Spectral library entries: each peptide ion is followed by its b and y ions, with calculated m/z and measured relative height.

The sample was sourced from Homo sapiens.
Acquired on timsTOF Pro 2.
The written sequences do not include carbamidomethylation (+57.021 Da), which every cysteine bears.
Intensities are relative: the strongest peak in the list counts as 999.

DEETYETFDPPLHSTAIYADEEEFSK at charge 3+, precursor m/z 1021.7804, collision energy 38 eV
245.077; 500 = b(2)
374.119; 999 = b(3)
381.213; 206 = y(3)
475.167; 460 = b(4)
510.256; 215 = y(4)
559.238; 470 = y(9)++
638.230; 284 = b(5)
639.298; 382 = y(5)
767.273; 382 = b(6)
813.868; 206 = y(14)++
868.321; 392 = b(7)
881.876; 450 = b(15)++
883.368; 382 = y(7)
917.394; 206 = b(16)++
918.936; 441 = y(16)++
954.405; 127 = y(8)
967.463; 480 = y(17)++
973.936; 480 = b(17)++
1024.976; 323 = y(18)++
1055.468; 441 = b(18)++
1098.510; 558 = y(19)++
1117.468; 108 = y(9)
1130.416; 490 = b(9)
1149.034; 392 = y(20)++
1213.555; 372 = y(21)++
1295.087; 98 = y(22)++
1489.669; 304 = y(13)

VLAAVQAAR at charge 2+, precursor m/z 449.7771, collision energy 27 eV
213.160; 373 = b(2)
284.197; 331 = b(3)
317.193; 241 = y(3)
445.252; 457 = y(4)
454.302; 180 = b(5)
544.320; 265 = y(5)
615.357; 626 = y(6)
686.394; 999 = y(7)
799.478; 343 = y(8)

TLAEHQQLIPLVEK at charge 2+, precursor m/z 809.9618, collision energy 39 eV
276.155; 386 = y(2)
375.224; 579 = y(3)
488.308; 261 = y(4)
552.278; 409 = b(5)
585.361; 999 = y(5)
680.336; 500 = b(6)
698.445; 613 = y(6)
808.395; 261 = b(7)
811.529; 125 = y(7)
921.479; 500 = b(8)
939.587; 125 = y(8)
1034.563; 125 = b(9)
1067.646; 261 = y(9)
1343.768; 114 = b(12)

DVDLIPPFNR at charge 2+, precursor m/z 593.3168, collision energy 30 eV
289.162; 44 = y(2)
330.130; 519 = b(3)
443.214; 260 = b(4)
533.283; 66 = y(4)
556.298; 68 = b(5)
630.336; 999 = y(5)
653.350; 47 = b(6)
743.420; 168 = y(6)
856.504; 56 = y(7)
971.531; 95 = y(8)

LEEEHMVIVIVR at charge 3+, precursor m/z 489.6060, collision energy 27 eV
243.134; 358 = b(2)
274.187; 414 = y(2)
372.177; 284 = b(3)
385.163; 136 = b(6)++
387.271; 340 = y(3)
434.697; 392 = b(7)++
483.799; 358 = y(8)++
486.340; 636 = y(4)
491.239; 272 = b(8)++
501.219; 153 = b(4)
548.321; 624 = y(9)++
599.424; 743 = y(5)
612.842; 386 = y(10)++
638.278; 449 = b(5)
677.363; 238 = y(11)++
698.492; 999 = y(6)
769.319; 267 = b(6)
829.533; 324 = y(7)
868.387; 165 = b(7)
966.592; 57 = y(8)
1080.539; 119 = b(9)

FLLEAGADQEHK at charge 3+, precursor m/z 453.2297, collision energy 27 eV
261.160; 416 = b(2)
284.172; 874 = y(2)
328.654; 902 = y(5)++
364.172; 999 = y(6)++
374.244; 624 = b(3)
392.683; 416 = y(7)++
413.214; 347 = y(3)
428.201; 860 = y(8)++
492.723; 888 = y(9)++
541.273; 291 = y(4)
549.265; 874 = y(10)++
656.300; 874 = y(5)
727.337; 333 = y(6)
784.358; 888 = y(7)
855.396; 527 = y(8)
984.438; 389 = y(9)

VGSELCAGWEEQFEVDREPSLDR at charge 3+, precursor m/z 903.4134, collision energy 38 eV
373.172; 696 = b(4)
436.733; 893 = y(7)++
486.256; 439 = b(5)
543.781; 999 = y(9)++
681.836; 681 = y(11)++
716.357; 636 = y(6)
717.324; 984 = b(7)
774.345; 318 = b(8)
872.458; 802 = y(7)
874.908; 530 = y(14)++
960.424; 212 = b(9)
996.458; 833 = y(16)++
996.941; 409 = b(17)++
1111.992; 151 = y(18)++
1168.534; 696 = y(19)++

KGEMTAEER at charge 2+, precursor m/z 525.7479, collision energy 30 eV
304.162; 847 = y(2)
315.166; 466 = b(3)
433.204; 195 = y(3)
446.207; 415 = b(4)
504.241; 948 = y(4)
547.254; 339 = b(5)
605.289; 923 = y(5)
618.292; 356 = b(6)
736.329; 669 = y(6)
747.334; 195 = b(7)
865.372; 398 = y(7)
876.377; 85 = b(8)
922.393; 999 = y(8)

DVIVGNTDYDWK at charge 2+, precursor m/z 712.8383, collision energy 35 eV
215.103; 999 = b(2)
328.187; 701 = b(3)
333.192; 418 = y(2)
427.255; 328 = b(4)
448.219; 328 = y(3)
598.320; 164 = b(6)
611.282; 253 = y(4)
699.367; 82 = b(7)
726.309; 82 = y(5)
827.357; 358 = y(6)
941.400; 268 = y(7)
998.421; 671 = y(8)
1097.490; 320 = y(9)
1210.574; 82 = y(10)

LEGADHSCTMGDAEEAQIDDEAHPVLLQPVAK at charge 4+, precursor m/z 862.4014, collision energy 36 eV
243.134; 202 = b(2)
300.155; 519 = b(3)
371.193; 211 = b(4)
414.271; 413 = y(4)
435.674; 643 = b(8)++
551.343; 355 = y(10)++
551.718; 480 = b(10)++
586.861; 384 = y(11)++
623.278; 240 = b(6)
637.742; 490 = b(12)++
651.382; 528 = y(12)++
673.261; 432 = b(13)++
708.896; 461 = y(13)++
737.782; 999 = b(14)++
766.409; 519 = y(14)++
768.498; 202 = y(7)
802.304; 211 = b(15)++
822.951; 442 = y(15)++
837.822; 240 = b(16)++
870.341; 96 = b(8)
886.981; 394 = y(16)++
901.851; 624 = b(17)++
922.499; 845 = y(17)++
964.619; 96 = y(9)
971.389; 423 = b(9)
987.021; 442 = y(18)++
1051.542; 672 = y(19)++
1087.060; 144 = y(20)++
1101.678; 230 = y(10)
1345.515; 96 = b(13)

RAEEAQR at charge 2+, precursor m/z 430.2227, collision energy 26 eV
228.146; 359 = b(2)
303.178; 640 = y(2)
357.188; 999 = b(3)
374.215; 986 = y(3)
486.231; 871 = b(4)
503.257; 628 = y(4)
557.268; 794 = b(5)
632.300; 999 = y(5)
685.326; 371 = b(6)
703.337; 577 = y(6)

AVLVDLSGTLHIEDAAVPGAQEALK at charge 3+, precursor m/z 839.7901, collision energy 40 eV
260.197; 180 = y(2)
284.197; 229 = b(3)
383.265; 175 = b(4)
407.227; 716 = y(8)++
498.292; 211 = b(5)
553.814; 463 = b(11)++
588.335; 373 = y(5)
611.376; 367 = b(6)
659.372; 289 = y(6)
674.877; 277 = b(13)++
698.408; 277 = b(7)
706.375; 126 = y(14)++
716.394; 247 = y(7)
732.391; 337 = b(14)++
767.909; 162 = b(15)++
774.904; 349 = y(15)++
803.428; 156 = b(16)++
813.446; 999 = y(8)
881.970; 421 = y(17)++
910.481; 283 = y(18)++
912.515; 72 = y(9)
953.997; 331 = y(19)++
983.552; 199 = y(10)
1010.539; 307 = y(20)++
1068.053; 481 = y(21)++
1117.587; 235 = y(22)++
1174.129; 199 = y(23)++
1605.848; 505 = b(16)

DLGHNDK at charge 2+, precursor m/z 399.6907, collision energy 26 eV
229.118; 197 = b(2)
262.140; 453 = y(2)
286.140; 401 = b(3)
376.183; 500 = y(3)
423.199; 151 = b(4)
513.242; 174 = y(4)
537.242; 238 = b(5)
570.263; 999 = y(5)
652.269; 134 = b(6)
683.347; 192 = y(6)

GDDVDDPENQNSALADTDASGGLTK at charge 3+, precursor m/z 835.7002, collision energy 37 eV
288.083; 753 = b(3)
387.151; 541 = b(4)
418.266; 606 = y(4)
475.287; 803 = y(5)
502.178; 688 = b(5)
518.251; 999 = y(11)++
562.320; 409 = y(6)
574.793; 589 = y(12)++
617.205; 688 = b(6)
633.357; 180 = y(7)
748.384; 655 = y(8)
831.900; 491 = y(17)++
843.300; 475 = b(8)
849.431; 917 = y(9)
944.948; 377 = y(19)++
964.458; 475 = y(10)
1035.495; 360 = y(11)
1085.402; 164 = b(10)
1148.579; 180 = y(12)
1199.445; 393 = b(11)